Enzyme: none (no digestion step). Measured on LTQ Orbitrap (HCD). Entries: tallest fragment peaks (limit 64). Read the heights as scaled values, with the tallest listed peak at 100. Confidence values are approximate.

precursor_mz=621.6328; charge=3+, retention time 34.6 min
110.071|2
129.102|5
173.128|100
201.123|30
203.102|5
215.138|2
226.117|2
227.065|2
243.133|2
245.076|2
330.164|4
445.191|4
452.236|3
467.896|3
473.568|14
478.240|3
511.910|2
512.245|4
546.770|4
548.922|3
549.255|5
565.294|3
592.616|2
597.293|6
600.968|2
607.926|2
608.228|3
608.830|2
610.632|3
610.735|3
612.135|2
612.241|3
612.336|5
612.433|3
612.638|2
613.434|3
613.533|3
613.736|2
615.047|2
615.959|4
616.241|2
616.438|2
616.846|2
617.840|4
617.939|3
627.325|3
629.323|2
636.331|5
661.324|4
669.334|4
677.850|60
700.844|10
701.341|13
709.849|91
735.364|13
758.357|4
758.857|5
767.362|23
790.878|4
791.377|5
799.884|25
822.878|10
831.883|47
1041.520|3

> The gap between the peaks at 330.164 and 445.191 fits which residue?
gap=115.027; residue=aspartate (D); residue mass=115.027

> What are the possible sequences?
SLEDPQTHSNRIYRM(ox) [confident, 99%]

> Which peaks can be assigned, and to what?
a_2: 173.128
y_11++: 709.849
y_11-CH4SO++: 677.850
y_13++: 831.883
b_2: 201.123
y_13-CH4SO++: 799.884
y_12++: 767.362
y_11-NH3++: 701.341
y_12-CH4SO++: 735.364
y_13-H2O++: 822.878
y_11-H2O++: 700.844
y_9++: 597.293
y_12-H2O++ isotope: 758.857
y_12-H2O++: 758.357
y_10++: 661.324
y_12+++ isotope: 512.245
b_3: 330.164
b_4: 445.191
y_8++: 546.770
parent-NH3+++: 615.959
y_7++: 478.240
y_9-CH4SO++: 565.294
y_12+++: 511.910
y_10-CH4SO++: 629.323
int. PQ: 226.117
int. ED: 245.076
y_14+++: 592.616
int. LE: 243.133
int. LE-CO: 215.138
int. ED-H2O: 227.065
immonium H: 110.071